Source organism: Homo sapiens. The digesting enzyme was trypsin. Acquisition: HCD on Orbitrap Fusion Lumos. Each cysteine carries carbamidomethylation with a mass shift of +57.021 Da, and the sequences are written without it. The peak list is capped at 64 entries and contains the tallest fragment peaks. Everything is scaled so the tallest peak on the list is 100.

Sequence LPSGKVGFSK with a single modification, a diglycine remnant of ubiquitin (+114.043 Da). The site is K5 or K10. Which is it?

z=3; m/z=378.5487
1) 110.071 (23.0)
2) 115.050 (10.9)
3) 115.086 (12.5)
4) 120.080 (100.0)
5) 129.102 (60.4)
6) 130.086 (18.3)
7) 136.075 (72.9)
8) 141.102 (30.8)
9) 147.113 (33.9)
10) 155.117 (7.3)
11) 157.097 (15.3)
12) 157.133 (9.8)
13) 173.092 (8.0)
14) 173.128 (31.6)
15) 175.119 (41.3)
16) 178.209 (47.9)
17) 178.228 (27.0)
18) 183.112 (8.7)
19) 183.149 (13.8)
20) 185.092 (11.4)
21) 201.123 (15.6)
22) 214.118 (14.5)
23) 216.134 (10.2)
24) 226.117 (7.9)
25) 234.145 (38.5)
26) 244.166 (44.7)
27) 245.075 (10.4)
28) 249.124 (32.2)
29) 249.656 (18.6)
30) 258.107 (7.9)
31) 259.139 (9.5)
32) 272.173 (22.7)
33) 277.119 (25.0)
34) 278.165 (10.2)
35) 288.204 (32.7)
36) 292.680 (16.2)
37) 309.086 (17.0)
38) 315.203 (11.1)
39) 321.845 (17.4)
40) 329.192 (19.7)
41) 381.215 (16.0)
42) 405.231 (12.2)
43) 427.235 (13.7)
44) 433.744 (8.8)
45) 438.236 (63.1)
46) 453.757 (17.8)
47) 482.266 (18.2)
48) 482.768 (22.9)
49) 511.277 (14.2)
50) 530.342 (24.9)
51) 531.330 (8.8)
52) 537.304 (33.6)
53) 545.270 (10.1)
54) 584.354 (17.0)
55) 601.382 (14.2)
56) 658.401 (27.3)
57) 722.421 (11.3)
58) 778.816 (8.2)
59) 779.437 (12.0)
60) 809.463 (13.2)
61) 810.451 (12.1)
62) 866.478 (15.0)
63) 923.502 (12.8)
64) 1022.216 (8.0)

Looking at y1 at 147.113, y2 at 234.145 and y4 at 438.236, the match is with K5, not with K10. The peptide is LPSGK[GG]VGFSK, with the modification on K5.

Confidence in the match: 0.99
Fragment matches: F immonium at 120.08; y4 at 438.24; y1-H2O at 129.10; y2 at 234.15; y1 at 147.11; y5 at 537.30; y1-NH3 at 130.09; y3 at 381.22; a2 at 183.15; y8 at 923.50; y6 at 779.44; y2-H2O at 216.13